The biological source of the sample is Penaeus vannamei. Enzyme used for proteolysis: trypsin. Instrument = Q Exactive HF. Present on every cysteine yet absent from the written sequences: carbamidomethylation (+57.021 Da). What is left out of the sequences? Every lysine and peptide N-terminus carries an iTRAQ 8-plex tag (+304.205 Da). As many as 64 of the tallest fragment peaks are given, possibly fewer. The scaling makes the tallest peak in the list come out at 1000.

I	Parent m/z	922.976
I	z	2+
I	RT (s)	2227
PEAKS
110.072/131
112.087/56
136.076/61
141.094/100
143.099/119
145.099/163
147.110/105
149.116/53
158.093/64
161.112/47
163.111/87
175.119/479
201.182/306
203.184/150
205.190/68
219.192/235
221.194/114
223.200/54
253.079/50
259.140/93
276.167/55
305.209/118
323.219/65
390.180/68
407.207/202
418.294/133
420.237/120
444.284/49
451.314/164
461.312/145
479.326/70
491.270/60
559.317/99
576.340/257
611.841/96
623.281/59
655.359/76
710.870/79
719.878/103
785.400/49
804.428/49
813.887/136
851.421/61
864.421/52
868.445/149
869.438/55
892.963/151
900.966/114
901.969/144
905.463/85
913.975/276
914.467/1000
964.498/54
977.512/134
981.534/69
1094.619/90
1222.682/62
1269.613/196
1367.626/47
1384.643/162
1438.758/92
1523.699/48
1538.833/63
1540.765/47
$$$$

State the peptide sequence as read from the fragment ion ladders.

The precursor ion at m/z 922.976 carries charge 2+, so its neutral mass is 1843.937 Da.

y series | from C-terminus | start H2O + H+ (19.018):
y1 175.119: +156.101 = R
y2 276.167: +101.048 = T
y3 407.207: +131.040 = M
y5 623.281: +216.074 = maybe D + T, or E + S; order not shown
y7 864.421: +241.140 = maybe L/I + Q; order not shown
y8 977.512: +113.091 = L/I
y10 1269.613: +292.101 = maybe E + Y; order not shown
y11 1384.643: +115.030 = D
MH+ minus the last y ion: 460.30 = R with the terminal +304.21

From a start of one proton (1.007), the b ions read from the N-terminal end:
b1 461.312: +460.305 = R with the terminal +304.21
b2 576.340: +115.028 = D
b4 868.445: +292.105 = maybe E + Y; order not shown
b5 981.534: +113.089 = L/I
b6 1094.619: +113.085 = L/I
b7 1222.682: +128.063 = Q
b9 1438.758: +216.076 = maybe D + T, or E + S; order not shown
Beyond the last b ion, up to the whole peptide (MH+, less water): 388.18 = residues left unassigned

The steps fix RD[gap 292.105]LLQ[gap 216.076]MTR, where a mass stands for residues that they leave open. L = Leu or Ile.

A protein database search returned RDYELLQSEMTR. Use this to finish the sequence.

292.105 Da is YE, whose residues add up to 292.106.
216.076 Da is SE, whose residues add up to 216.075.
Calculated mass 1843.941 Da; observed 1843.937 Da.

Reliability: near certain, 99%
Identified fragments: 112.087 [imm R-NH3], 136.076 [imm Y], 158.093 [y1-NH3], 175.119 [y1], 259.140 [y2-NH3], 276.167 [y2], 390.180 [y3-NH3], 407.207 [y3], 461.312 [b1], 559.317 [b2-NH3], 576.340 [b2], 611.841 [b7++], 623.281 [y5], 655.359 [b8++], 710.870 [b9-H2O++], 719.878 [b9++], 785.400 [b10++], 851.421 [b4-NH3], 864.421 [y7], 868.445 [b4], 913.975 [parent-H2O++], 914.467 [parent-NH3++], 964.498 [b5-NH3], 977.512 [y8], 981.534 [b5], 1094.619 [b6], 1222.682 [b7], 1269.613 [y10], 1367.626 [y11-NH3], 1384.643 [y11], 1438.758 [b9]